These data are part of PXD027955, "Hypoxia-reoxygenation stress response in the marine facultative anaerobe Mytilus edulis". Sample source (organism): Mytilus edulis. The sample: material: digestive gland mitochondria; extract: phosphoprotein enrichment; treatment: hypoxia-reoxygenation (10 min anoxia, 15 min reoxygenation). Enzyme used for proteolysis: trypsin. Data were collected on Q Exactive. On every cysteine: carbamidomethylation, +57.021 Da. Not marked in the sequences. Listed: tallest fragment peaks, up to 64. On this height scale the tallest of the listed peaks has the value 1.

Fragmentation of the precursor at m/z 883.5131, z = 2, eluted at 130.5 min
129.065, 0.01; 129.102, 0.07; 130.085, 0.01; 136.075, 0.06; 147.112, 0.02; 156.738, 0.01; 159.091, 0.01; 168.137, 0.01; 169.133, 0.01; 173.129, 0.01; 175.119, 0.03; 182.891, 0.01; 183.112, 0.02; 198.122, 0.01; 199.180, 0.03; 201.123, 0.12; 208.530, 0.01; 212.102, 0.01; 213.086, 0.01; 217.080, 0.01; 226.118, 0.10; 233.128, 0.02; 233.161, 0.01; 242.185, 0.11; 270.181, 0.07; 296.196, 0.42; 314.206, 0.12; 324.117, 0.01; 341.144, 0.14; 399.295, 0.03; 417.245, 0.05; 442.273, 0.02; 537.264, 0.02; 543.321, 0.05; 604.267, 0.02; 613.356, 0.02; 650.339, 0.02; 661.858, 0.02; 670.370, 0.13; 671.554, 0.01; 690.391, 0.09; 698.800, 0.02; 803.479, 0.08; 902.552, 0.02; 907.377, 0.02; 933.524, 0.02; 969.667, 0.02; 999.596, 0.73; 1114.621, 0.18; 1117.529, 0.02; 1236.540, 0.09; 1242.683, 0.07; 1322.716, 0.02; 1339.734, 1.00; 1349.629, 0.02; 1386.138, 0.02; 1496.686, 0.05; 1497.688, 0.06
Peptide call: ISIIPQDPVLFTGPLR
Confidence: 0.99
Mods: none
Theoretical neutral mass: 1765.0138 Da
Explained intensity: 77%
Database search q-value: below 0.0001
Protein match: ABCC4 (MEDL_50747, A0A8S3TXI7)
Observed mass: 1765.012 Da
Order not fixed by the main ion series: I1-S2, G13-L15
Fragment annotation:
- y1, 175.119
- y4, 442.273
- y5, 543.321
- y6, 690.391
- y7, 803.479
- y8, 902.552
- y9, 999.596
- y10, 1114.621
- y11, 1242.683
- y12, 1339.734
- y12^2, 670.370
- b2, 201.123
- b3, 314.206
- y12-NH3, 1322.716
- y12-NH3^2, 661.858
- b2-H2O, 183.112
- b3-H2O, 296.196
- a2, 173.129
- int. PQ-CO, 198.122
- int. DP, 213.086
- int. PQ, 226.118
- int. PQD, 341.144
- int. PQDPV, 537.264